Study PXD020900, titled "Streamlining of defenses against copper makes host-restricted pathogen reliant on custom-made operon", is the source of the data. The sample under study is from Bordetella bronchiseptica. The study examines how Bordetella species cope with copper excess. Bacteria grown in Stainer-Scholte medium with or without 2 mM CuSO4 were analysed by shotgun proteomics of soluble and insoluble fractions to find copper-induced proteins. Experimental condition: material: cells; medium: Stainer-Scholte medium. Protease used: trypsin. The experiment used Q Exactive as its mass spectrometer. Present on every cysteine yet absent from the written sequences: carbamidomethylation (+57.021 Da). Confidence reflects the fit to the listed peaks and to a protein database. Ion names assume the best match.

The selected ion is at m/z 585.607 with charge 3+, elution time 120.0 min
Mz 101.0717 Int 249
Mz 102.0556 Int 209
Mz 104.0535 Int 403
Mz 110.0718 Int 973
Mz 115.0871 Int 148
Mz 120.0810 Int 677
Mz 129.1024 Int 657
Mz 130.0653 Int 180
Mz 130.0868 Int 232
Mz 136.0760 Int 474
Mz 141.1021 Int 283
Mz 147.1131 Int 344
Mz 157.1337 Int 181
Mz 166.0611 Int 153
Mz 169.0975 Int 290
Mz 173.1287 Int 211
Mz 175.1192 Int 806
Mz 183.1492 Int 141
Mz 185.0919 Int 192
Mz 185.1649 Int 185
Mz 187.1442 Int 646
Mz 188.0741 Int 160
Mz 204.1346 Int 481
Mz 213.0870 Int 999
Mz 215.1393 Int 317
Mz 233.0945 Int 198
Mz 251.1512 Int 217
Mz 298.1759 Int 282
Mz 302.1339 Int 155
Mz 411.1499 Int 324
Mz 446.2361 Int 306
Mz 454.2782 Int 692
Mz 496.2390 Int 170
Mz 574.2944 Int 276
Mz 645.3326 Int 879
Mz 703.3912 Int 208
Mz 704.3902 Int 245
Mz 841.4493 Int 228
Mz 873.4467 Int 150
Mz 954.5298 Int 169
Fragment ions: 129.1024 (y1-H2O); 204.1346 (y2); 136.0760 (immonium Y); 104.0535 (immonium M); 147.1131 (y1); 130.0868 (y1-NH3); 102.0556 (immonium E); 233.0945 (a2); 302.1339 (y3-NH3)
Likeliest peptide: MEM[Oxidation]GDVVELRPYDGK
Conf.: 0.50
Not ruled out: M[Oxidation]EMGDVVELRPYDGK (confidence 0.10)
Measured neutral mass: 1753.799 Da